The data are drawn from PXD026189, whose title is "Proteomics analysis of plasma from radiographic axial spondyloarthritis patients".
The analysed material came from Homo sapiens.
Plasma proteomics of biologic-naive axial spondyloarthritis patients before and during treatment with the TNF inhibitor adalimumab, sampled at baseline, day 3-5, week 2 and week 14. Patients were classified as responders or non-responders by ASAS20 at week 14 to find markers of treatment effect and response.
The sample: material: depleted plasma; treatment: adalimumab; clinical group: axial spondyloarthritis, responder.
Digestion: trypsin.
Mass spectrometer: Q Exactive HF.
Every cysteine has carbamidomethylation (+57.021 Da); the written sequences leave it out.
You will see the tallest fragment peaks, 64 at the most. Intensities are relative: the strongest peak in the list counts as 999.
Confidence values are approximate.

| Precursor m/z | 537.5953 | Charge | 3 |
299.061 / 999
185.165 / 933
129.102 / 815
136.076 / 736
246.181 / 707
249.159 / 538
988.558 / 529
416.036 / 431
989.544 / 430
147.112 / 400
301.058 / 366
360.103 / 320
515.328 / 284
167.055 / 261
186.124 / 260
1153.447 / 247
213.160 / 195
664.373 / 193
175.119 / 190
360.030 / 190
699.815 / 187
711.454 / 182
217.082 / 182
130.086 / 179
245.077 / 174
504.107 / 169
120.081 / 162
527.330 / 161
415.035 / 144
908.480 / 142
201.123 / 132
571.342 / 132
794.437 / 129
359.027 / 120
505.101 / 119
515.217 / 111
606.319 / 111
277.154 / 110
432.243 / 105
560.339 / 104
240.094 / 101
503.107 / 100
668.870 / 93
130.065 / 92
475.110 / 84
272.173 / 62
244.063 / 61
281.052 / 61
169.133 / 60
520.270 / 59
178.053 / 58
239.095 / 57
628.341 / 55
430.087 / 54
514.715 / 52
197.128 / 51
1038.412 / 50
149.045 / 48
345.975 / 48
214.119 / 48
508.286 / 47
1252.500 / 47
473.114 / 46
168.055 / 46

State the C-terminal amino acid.
Lysine, K.

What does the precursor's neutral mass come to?
M = (m/z − 1.00728) × 3 = 1609.764 Da.

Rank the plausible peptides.
LVDEDMNSFKADVK 99%

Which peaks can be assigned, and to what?
120.08 = immonium F, 129.10 = y1-H2O, 130.09 = y1-NH3, 147.11 = y1, 185.17 = a2, 213.16 = b2, 246.18 = y2, 360.10 = internal DED, 432.24 = y4, 520.27 = y9++, 560.34 = y5, 699.82 = y12++, 794.44 = y7, 908.48 = y8

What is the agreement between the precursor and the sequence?
A theoretical m/z of 537.5959 puts the error at -1.1 ppm.

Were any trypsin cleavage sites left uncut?
1 skipped, after K10.

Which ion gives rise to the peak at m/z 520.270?
m/z: 520.270 | Ion: y9++ | Description: the last 9 residues (MNSFKADVK), charge 2+